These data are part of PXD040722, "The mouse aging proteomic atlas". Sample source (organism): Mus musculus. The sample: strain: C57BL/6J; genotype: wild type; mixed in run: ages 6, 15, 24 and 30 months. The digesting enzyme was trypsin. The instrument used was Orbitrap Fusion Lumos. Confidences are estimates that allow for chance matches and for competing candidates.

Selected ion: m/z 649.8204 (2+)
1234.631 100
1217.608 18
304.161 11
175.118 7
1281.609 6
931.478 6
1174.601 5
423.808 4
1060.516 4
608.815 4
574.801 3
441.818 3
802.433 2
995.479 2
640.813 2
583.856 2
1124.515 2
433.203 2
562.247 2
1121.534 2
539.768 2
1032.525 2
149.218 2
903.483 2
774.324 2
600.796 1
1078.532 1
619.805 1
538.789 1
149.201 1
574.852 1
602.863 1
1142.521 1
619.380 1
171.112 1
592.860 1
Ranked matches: {"[TMTpro]-RM[Oxidation]EEEER": "very likely"}
Modifications: a TMTpro tag on the N-terminus and oxidation on M2 | Monoisotopic mass: 1297.6257 Da | Bond coverage: 4 of 6 | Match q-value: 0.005 | Protein's organism: Mus musculus | Residues the ladder does not order: R1-E3
Peak annotations: 175.12 (y1); 304.16 (y2); 433.20 (y3); 562.25 (y4); 640.81 (parent-H2O^2+); 774.32 (y6-CH4SO); 802.43 (b4-CH4SO); 931.48 (b5-CH4SO); 995.48 (b5); 1060.52 (b6-CH4SO); 1124.52 (b6)